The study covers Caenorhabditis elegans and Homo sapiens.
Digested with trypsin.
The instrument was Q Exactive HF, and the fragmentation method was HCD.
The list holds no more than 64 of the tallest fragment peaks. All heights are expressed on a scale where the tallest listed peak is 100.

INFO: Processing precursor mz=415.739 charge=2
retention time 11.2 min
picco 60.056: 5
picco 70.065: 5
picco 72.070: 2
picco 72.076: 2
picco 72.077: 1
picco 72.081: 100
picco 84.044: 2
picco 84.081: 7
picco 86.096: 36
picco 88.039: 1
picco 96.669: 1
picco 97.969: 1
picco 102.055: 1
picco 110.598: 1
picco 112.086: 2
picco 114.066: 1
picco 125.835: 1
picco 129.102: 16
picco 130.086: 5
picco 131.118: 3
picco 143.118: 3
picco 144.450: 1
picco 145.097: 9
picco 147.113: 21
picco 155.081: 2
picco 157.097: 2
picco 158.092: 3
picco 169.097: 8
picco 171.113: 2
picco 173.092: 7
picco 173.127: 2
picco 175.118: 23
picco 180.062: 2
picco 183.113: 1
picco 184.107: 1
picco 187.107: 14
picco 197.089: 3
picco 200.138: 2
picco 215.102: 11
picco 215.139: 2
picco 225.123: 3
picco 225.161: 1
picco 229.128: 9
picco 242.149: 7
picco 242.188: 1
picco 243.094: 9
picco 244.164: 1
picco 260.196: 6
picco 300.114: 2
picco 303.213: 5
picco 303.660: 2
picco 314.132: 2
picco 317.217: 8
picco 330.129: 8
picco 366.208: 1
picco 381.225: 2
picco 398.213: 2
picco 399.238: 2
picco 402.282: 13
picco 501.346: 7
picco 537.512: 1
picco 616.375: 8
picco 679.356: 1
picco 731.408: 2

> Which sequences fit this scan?
VDDVVKR
Est. probability: 0.99
Runners-up: none found

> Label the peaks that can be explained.
72.081 immonium V
84.081 immonium K-NH3
88.039 immonium D
112.086 immonium R-NH3
158.092 y(1)-NH3
175.118 y(1)
187.107 a(2)
197.089 b(2)-H2O
215.102 b(2)
303.213 y(2)
330.129 b(3)
366.208 y(6)++
402.282 y(3)
501.346 y(4)
616.375 y(5)
731.408 y(6)